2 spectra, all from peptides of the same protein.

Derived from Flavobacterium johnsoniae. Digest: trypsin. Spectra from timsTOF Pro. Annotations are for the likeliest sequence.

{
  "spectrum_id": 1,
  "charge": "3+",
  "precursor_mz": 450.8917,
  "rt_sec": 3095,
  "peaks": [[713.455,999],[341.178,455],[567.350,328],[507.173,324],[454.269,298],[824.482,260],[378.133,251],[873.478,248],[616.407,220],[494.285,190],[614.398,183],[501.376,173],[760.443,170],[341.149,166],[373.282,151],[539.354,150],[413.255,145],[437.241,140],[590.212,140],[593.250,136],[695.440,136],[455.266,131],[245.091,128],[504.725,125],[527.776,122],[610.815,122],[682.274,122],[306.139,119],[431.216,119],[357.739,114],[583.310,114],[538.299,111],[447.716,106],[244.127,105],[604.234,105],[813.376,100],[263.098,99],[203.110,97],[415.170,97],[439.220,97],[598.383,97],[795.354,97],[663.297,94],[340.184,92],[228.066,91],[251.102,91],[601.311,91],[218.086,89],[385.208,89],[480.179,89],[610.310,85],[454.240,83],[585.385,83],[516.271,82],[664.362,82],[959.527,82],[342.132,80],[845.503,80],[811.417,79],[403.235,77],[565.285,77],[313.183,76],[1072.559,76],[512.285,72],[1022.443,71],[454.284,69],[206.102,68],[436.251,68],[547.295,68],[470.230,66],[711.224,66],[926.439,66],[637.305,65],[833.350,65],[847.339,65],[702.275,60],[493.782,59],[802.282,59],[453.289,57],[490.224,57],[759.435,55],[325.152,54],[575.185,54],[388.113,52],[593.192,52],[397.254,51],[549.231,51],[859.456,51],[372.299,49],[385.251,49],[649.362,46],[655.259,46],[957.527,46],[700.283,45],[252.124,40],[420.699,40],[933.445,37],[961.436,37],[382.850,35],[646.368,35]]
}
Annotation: internal DEP (342.132) | y3 (373.282) | internal FDD (378.133) | internal PDKI (454.269) | y4 (501.376) | internal FDDE (507.173) | y9-H2O++ (527.776) | internal PDKIL (567.350) | y5-H2O (598.383) | y10-H2O++ (601.311) | y10++ (610.310) | y10++ iso1 (610.815) | y5 (616.407) | y6-H2O (695.440) | y6 (713.455) | y7-H2O (824.482) | y8 (957.527) | y9 (1072.559)
Candidates:
1. MFDDEPDKILK (confidence 0.99)

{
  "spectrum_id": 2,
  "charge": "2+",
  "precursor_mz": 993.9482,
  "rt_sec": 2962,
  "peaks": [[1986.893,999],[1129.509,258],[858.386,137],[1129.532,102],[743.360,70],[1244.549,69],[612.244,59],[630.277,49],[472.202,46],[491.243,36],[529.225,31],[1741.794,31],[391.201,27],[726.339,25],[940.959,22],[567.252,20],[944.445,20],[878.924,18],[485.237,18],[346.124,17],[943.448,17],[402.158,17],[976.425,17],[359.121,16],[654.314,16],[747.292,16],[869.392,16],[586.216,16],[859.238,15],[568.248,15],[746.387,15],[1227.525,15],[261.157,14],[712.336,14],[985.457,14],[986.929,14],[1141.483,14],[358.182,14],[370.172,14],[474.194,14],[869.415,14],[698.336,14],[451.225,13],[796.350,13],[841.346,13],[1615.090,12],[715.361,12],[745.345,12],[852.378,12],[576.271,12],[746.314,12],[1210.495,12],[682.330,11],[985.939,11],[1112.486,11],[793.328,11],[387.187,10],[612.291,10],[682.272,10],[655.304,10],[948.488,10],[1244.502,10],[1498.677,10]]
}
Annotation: y2 (261.157) | internal DQD (359.121) | internal DGTL (387.187) | b4 (472.202) | y4 (491.243) | b5 (529.225) | b6 (630.277) | y5 (654.314) | a7 (715.361) | b7-NH3 (726.339) | b7 (743.360) | b8-NH3 (841.346) | y7-NH3 (852.378) | b8 (858.386) | y7 (869.392) | y9-NH3 (1112.486) | y9 (1129.509) | y10-NH3 (1227.525) | y10 (1244.549) | y13-NH3 (1498.677) | parent (1986.893)
Candidates:
1. LDQDGTLDPYSQYTENK (confidence 0.99)

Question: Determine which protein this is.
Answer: Carbohydrate family 9 binding domain-like (SAMN05444388_101140, A0A1M5FWE4).

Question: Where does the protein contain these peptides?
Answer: MFDDEPDKILK (86-96), LDQDGTLDPYSQYTENK (712-728).

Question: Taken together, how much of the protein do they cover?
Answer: Coverage = 28/808 residues = 3%.